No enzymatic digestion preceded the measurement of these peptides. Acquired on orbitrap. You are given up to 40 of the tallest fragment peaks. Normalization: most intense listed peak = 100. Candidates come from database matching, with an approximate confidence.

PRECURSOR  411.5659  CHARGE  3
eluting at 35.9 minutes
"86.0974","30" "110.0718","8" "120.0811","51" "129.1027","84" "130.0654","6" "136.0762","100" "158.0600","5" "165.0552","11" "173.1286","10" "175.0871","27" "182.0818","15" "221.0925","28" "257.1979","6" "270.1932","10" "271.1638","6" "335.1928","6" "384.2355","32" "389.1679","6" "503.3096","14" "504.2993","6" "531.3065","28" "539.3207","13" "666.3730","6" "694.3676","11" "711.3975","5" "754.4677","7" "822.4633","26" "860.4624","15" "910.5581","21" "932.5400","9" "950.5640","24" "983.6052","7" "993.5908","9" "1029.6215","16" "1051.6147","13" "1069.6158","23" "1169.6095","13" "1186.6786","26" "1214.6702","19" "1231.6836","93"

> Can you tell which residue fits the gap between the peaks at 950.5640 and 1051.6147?
The interval measures 101.0507 and matches threonine (T), residue mass 101.0477.

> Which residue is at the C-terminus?
Y = tyrosine.

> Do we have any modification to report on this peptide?
No, none to report.

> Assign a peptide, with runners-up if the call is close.
RINFYKKTY [99%]

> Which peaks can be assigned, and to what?
* 86.0974 = L/I immonium
* 120.0811 = F immonium
* 136.0762 = Y immonium
* 182.0818 = y1
* 257.1979 = internal KK
* 270.1932 = b2
* 384.2355 = b3
* 503.3096 = a4
* 531.3065 = b4
* 539.3207 = y4
* 666.3730 = a5
* 694.3676 = b5
* 822.4633 = b6
* 932.5400 = b7-H2O
* 950.5640 = b7
* 1051.6147 = b8

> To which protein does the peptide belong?
Nucleolar and spindle-associated protein 1 (NUSAP1, Q9BXS6), residues 395 to 403.